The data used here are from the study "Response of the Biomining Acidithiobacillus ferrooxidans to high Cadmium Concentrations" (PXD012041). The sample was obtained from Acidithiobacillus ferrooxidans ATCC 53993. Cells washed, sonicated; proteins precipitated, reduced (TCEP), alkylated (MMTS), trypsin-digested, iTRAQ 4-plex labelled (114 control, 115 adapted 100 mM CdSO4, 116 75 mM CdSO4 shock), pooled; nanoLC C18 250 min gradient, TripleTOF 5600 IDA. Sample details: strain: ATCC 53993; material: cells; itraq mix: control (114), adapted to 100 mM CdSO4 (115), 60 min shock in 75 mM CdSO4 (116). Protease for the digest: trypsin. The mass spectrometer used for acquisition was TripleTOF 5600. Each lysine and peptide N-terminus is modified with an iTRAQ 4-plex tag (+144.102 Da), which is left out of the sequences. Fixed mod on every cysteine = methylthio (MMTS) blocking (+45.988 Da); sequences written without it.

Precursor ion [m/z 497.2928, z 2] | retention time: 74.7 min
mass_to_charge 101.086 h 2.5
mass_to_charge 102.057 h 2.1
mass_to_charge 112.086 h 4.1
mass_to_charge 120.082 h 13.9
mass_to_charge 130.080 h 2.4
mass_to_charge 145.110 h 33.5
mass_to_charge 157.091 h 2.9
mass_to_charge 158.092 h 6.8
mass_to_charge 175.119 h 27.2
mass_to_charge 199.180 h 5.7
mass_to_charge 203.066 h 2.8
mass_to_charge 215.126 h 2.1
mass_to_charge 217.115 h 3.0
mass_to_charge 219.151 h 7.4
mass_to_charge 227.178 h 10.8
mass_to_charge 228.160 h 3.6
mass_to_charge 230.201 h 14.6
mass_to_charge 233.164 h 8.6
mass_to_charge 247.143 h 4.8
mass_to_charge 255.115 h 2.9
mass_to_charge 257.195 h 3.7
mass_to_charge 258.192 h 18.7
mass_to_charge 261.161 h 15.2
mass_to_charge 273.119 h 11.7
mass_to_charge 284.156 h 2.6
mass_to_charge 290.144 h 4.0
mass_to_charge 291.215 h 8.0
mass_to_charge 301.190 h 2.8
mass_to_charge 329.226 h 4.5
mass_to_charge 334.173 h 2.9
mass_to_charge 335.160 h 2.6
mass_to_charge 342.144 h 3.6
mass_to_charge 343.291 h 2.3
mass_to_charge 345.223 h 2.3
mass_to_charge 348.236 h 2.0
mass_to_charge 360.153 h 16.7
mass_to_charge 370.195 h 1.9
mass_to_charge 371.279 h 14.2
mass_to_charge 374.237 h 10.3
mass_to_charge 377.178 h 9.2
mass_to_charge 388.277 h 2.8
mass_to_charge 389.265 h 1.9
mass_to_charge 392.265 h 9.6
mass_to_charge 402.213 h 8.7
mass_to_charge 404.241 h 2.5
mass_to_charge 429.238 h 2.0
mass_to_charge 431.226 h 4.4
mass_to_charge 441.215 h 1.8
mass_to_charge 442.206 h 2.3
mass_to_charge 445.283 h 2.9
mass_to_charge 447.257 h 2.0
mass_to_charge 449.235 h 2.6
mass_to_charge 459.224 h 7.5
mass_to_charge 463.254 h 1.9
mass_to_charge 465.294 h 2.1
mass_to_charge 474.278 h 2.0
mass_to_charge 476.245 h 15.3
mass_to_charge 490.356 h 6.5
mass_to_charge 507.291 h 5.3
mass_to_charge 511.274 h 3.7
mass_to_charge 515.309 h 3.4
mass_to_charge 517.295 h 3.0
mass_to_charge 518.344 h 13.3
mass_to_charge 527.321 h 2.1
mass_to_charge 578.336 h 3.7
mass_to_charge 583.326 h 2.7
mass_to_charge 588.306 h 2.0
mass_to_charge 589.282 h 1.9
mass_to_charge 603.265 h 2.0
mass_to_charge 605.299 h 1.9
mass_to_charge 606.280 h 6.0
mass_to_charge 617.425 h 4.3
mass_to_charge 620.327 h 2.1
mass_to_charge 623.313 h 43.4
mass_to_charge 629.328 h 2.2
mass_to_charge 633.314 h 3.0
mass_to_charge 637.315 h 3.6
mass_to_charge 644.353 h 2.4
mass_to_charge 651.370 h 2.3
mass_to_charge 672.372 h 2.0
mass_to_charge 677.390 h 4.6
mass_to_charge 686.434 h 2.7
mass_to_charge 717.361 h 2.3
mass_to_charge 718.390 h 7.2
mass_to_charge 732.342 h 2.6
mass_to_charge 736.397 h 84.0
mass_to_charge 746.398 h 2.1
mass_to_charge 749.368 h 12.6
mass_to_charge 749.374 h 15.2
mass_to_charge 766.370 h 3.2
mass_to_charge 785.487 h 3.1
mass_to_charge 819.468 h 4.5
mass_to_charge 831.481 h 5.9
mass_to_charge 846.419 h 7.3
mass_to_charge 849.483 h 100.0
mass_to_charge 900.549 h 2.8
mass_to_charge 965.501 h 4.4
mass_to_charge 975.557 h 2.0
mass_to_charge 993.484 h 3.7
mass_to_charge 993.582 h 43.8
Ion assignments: 175.119 y1 +R | 290.144 y2 +D | 377.178 y3 +S | 476.245 y4 +V | 623.313 y5 +F | 736.397 y6 +I | 258.192 b1 +I | 371.279 b2 +I | 518.344 b3 +F | 617.425 b4 +V | 819.468 b6 +SD | 158.092 y1-NH3 | 273.119 y2-NH3 | 360.153 y3-NH3 | 459.224 y4-NH3 | 605.299 y5-H2O | 606.280 y5-NH3 | 718.390 y6-H2O | 686.434 b5-H2O | 230.201 a1 | 490.356 a3 | 993.582 p | 203.066 int SD | 233.164 int IF-CO | 247.143 int FV | 261.161 int IF | 334.173 int FVS | 447.257 int IFVS | 112.086 R-NH3 immonium | 120.082 F immonium | 145.110 cleaved tag
Matches:
- IIFVSDR	0.99
Modified residues: only the fixed ones
Chemical formula: C43[13C]3H76N11[15N]O12
Matched intensity: 56%
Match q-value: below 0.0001
Neutral mass: 992.571 Da
Likely interfering peptide: RFEGDPFISDTADTK (4+, m/z 497.51): 291.215 y1 | 392.265 y2 | 507.291 y3 | 749.368 b5 | 846.419 b6 | 993.484 b7